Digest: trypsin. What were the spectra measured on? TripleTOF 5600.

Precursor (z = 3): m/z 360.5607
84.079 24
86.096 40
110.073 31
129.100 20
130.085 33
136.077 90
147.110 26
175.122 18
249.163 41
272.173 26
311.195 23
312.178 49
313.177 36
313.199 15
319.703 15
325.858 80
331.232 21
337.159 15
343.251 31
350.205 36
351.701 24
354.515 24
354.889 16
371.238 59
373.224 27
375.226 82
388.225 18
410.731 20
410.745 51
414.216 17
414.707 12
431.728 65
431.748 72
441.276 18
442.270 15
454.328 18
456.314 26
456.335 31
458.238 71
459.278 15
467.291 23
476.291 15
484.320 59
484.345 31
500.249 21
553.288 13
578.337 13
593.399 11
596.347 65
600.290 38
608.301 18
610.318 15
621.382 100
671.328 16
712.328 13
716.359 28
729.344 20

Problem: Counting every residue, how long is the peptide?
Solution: It contains 9 residues.

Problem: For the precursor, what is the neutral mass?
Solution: The calculation (m/z − 1.00728) × 3 returns 1078.660 Da.

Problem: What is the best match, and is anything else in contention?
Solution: RTIIHQAIK (99%)

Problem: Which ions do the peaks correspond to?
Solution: {"immonium K-NH3": 84.079, "immonium L/I": 86.096, "immonium H": 110.073, "y(1)-NH3": 130.085, "y(1)": 147.110, "b(5)^2": 311.195, "y(3)": 331.232, "int. HQA": 337.159, "a(3)": 343.251, "parent-NH3^3": 354.889, "b(3)": 371.238, "b(6)^2": 375.226, "b(7)^2": 410.745, "y(4)-NH3": 442.270, "b(8)^2": 467.291, "b(4)": 484.320, "y(5)": 596.347, "b(5)": 621.382}